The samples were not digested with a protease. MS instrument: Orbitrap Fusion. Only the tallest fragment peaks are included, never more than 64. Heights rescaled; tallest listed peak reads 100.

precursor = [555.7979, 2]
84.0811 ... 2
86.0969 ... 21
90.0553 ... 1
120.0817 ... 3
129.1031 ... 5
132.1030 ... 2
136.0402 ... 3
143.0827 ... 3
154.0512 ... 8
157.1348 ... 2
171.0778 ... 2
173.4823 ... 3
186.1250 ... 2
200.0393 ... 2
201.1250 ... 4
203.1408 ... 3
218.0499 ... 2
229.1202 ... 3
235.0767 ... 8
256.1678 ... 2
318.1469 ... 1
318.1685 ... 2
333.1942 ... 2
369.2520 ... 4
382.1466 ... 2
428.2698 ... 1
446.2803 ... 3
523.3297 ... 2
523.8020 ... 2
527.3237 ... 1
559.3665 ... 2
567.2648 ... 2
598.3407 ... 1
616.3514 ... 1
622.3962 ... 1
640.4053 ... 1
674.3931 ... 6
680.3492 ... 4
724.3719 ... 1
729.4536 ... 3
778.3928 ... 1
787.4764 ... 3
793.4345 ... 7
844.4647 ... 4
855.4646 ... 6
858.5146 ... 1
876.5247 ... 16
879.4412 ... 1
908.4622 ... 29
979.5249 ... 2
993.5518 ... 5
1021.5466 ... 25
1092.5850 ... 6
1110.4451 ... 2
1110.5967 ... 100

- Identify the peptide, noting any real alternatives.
  SM(+15.99)FGKLIDLA
Certainty: firm

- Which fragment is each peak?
  84.0811 K-NH3 immonium; 86.0969 L/I immonium; 90.0553 y1; 120.0817 F immonium; 171.0778 b2-CH4SO; 203.1408 y2; 235.0767 b2; 318.1469 b3-CH4SO; 318.1685 y3; 333.1942 internal FGK; 382.1466 b3; 446.2803 internal FGKL; 523.8020 precursor-CH4SO^2; 567.2648 b5; 616.3514 b6-CH4SO; 680.3492 b6; 729.4536 y7; 793.4345 b7; 844.4647 b8-CH4SO; 858.5146 y8-H2O; 876.5247 y8; 908.4622 b8; 993.5518 a9; 1021.5466 b9; 1110.5967 precursor

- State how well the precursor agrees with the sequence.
  Taking 555.7968 as the calculated m/z, the error equals +1.9 ppm.

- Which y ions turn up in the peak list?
  y1, y2, y3, y7 and y8.

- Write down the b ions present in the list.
  b2, b3, b5, b6, b7, b8 and b9.

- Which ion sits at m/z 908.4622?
  The peak at m/z 908.4622 belongs to b8, i.e. the first 8 residues (SMFGKLID), charge 1+.